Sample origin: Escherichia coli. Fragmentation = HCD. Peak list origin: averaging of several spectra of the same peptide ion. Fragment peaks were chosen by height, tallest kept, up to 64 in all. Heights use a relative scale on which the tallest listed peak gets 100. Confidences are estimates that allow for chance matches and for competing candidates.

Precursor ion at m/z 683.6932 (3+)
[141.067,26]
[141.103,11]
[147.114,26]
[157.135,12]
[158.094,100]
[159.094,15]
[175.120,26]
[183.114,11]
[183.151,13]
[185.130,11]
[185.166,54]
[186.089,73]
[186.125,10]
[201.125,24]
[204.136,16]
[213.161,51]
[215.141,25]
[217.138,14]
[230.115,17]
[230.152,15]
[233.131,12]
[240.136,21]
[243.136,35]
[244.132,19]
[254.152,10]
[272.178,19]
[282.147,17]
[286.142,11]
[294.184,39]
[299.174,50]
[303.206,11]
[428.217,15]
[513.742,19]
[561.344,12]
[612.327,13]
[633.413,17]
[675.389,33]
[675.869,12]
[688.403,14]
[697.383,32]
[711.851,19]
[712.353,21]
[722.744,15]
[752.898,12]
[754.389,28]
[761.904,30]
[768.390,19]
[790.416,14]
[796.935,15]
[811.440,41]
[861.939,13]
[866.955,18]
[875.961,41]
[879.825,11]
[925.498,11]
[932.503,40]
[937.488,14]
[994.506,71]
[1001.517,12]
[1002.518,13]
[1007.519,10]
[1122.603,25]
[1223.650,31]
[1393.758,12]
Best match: NALEVEGLTKGFDNGPLFK (prob. 99%)
Formula: C93H145N23O29
Calculated mass: 2048.0579 Da
Source protein: Probable ATP-binding protein YbiT (ybiT, P0A9U3)
Location: 318-336
Organism: Escherichia coli
Order taken from the database: N1-A2, G7-L8, G15-P16
Fragment matches: 158.09: a2 | 186.09: b2 | 994.51: y9 | 299.17: b3 | 875.96: y16(2+) | 811.44: y15(2+) | 932.50: y17(2+) | 294.18: y2 | 243.14: LE internal | 675.39: y6 | 697.38: y13(2+) | 1223.65: y11 | 761.90: y14(2+) | 147.11: y1 | 1122.60: y10 | 215.14: LT internal | 866.96: y16-18(2+) | 282.15: b3-17 | 204.14: y3(2+) | 230.15: TK internal | 159.09: a2 13C | 428.22: b4 | 790.42: y7 | 937.49: y8 | 612.33: y11(2+) | 157.14: AL-28 internal | 1393.76: y13 | 752.90: y14-18(2+) | 561.34: y5 | 286.14: VEG internal | 185.13: AL internal | 186.13: KG internal